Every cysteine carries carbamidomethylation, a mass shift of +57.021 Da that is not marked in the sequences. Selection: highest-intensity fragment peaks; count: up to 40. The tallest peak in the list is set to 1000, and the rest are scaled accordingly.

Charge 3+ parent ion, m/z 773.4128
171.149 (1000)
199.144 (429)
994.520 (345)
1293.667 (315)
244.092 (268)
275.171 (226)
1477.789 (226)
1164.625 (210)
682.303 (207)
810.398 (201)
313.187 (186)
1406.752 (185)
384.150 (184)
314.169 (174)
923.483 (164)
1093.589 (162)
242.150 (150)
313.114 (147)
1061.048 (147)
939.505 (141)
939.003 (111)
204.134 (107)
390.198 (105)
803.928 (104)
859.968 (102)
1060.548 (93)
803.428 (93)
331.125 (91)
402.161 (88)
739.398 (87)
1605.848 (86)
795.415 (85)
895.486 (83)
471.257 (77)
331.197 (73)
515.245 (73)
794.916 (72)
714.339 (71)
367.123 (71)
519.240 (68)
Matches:
* VVDQSALQAIEAVALKYEDAGK, probability 0.99
Mods: none
Molecular formula: C102H168N26O35
Theoretical neutral mass: 2317.2165 Da
Precursor error: +0.0 ppm
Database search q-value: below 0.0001
Taxon: Ruegeria pomeroyi
Fragment assignments: 171.15: a2, 199.14: b2, 994.52: y9, 1293.67: y12, 244.09: internal DQ, 275.17: y3, 1477.79: y14, 1164.63: y11, 682.30: y6, 810.40: y7, 313.19: internal ALQ, 1406.75: y13, 314.17: b3, 923.48: y8, 1093.59: y10, 242.15: internal LQ, 313.11: internal DQS-H2O, 1061.05: y20^2 isotope, 939.51: y18^2 isotope, 939.00: y18^2, 204.13: y2, 390.20: y4, 803.93: y15^2 isotope, 859.97: y16^2, 1060.55: y20^2, 803.43: y15^2, 331.13: internal DQS, 402.16: internal DQSA, 739.40: y14^2, 1605.85: y15, 795.42: y15-NH3^2 isotope, 895.49: y17^2, 794.92: y15-NH3^2, 519.24: y5

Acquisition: Organisms in this study: Alteromonas macleodii and Ruegeria pomeroyi DSS-3. Protein extracts, tryptic digest; trap and C18 Reprosil-Gold nanoLC column, 190 min formic acid/acetonitrile gradient; Orbitrap Fusion, orbitrap MS1 at 240000 resolution, data-dependent ion-trap MS/MS, label-free. The sample: strain: DSS-3; material: cells; medium: glucose + acetate. Cleaved with trypsin. Instrument | Orbitrap Fusion.